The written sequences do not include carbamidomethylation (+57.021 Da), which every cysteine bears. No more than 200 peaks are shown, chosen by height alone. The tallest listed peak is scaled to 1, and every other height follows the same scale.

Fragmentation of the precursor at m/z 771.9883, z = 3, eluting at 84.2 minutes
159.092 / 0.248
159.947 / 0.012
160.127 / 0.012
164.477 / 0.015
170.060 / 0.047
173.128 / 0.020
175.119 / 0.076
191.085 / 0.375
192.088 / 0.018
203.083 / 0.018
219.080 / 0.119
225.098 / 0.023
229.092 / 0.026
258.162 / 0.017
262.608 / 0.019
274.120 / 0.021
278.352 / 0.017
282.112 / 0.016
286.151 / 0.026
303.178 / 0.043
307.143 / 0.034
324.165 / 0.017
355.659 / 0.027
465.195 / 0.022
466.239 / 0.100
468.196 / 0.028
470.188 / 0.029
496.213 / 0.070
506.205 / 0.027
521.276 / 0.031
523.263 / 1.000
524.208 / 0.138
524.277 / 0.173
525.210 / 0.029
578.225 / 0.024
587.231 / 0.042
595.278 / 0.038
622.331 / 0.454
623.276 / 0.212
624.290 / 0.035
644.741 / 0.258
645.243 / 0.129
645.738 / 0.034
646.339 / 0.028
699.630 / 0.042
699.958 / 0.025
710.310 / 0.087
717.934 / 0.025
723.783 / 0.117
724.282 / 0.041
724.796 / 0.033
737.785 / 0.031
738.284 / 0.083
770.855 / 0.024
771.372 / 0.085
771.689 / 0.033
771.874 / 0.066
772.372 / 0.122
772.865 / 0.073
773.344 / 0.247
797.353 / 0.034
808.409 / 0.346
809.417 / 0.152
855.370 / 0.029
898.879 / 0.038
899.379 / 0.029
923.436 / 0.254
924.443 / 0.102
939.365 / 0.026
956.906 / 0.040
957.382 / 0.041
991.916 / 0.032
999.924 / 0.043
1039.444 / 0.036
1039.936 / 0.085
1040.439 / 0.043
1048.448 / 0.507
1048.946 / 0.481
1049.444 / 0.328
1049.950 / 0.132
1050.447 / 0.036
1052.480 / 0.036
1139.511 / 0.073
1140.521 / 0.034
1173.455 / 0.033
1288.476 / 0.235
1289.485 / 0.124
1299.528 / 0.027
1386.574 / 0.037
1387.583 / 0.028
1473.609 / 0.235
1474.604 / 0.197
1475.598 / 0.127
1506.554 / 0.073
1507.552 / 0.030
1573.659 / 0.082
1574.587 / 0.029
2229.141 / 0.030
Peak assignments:
- immonium W, 159.092
- y1, 175.119
- a2, 191.085
- a2 iso1, 192.088
- b2, 219.080
- internal-SH, 225.098
- y2-NH3, 286.151
- y2, 303.178
- internal-SHV, 324.165
- y3, 466.239
- y4, 523.263
- internal-PSDSH, 524.208
- internal-PSDSH iso1, 525.210
- y5, 622.331
- internal-PSDSHV, 623.276
- y6, 808.409
- y6 iso1, 809.417
- y14^2+, 855.370
- y15^2+, 898.879
- y15^2+ iso1, 899.379
- y7, 923.436
- y7 iso1, 924.443
- y17^2+, 999.924
- y18-H2O^2+, 1039.444
- y18-NH3^2+, 1039.936
- y18-NH3^2+ iso1, 1040.439
- y18^2+, 1048.448
- y18^2+ iso1, 1048.946
- y18^2+ iso2, 1049.444
- y18^2+ iso3, 1049.950
- y8, 1052.480
- y9, 1139.511
- y9 iso1, 1140.521
- y11, 1386.574
- y11 iso1, 1387.583
- y12, 1473.609
- y12 iso1, 1474.604
- y12 iso2, 1475.598
- b14, 1506.554
- b14 iso1, 1507.552
Candidate: SMPSDSHVSSCSEDWVGYQR, probability 99%
PTMs: only the fixed ones
Monoisotopic mass: 2312.9426 Da
Cleavages seen: 15 of 19
Species: Homo sapiens
Precursor neutral mass: 2312.943 Da
Residues whose order the peaks leave open: S1-M2, S4-D5, H7-V8, S10-C11

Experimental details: In terms of species, the sample is from Homo sapiens. Sample conditions: material: peripheral blood mononuclear cell nuclear extract; treatment: none (nuclear proteome); extract: nuclear extract, FASP digest; method: label-free, SAX fractionation; fraction: SAX pH 5. Precursor fragmentation: HCD.